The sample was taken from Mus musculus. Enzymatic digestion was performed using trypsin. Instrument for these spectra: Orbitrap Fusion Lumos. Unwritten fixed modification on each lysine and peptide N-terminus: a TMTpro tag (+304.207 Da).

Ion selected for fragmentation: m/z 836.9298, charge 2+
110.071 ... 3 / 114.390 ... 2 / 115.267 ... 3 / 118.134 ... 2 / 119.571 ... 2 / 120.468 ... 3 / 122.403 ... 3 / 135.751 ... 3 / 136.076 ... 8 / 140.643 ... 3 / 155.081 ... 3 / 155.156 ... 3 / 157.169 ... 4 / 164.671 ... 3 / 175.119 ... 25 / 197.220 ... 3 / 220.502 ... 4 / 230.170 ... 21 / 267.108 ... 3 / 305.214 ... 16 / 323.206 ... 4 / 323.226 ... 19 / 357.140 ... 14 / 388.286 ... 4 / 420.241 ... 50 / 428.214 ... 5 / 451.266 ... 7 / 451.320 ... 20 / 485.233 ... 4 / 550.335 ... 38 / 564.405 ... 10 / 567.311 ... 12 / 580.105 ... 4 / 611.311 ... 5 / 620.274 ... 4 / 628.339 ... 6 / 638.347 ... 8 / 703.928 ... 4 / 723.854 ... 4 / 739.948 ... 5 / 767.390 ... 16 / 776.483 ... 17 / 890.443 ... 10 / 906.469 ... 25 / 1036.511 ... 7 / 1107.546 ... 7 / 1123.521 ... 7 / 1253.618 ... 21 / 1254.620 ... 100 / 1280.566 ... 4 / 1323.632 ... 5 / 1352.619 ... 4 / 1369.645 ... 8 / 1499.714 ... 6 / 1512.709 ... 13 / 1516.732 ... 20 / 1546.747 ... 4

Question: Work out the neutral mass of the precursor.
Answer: Result 1671.845 Da; calc: (m/z − 1.00728) × 2.

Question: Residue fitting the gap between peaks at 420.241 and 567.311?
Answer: The match is phenylalanine (F): gap 147.070, residue mass 147.068.

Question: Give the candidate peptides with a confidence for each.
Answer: N(deam)FAEPGSDVYLR
Certainty: confident

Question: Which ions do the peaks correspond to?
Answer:
b1	420.241
y4	550.335
y1	175.119
y8	906.469
y11	1253.618
tag ion	305.214
b4	767.390
internal PGSD	357.140
b2	567.311
immonium Y	136.076
b3	638.347
b8	1123.521
y3	451.266

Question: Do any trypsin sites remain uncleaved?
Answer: Zero missed sites.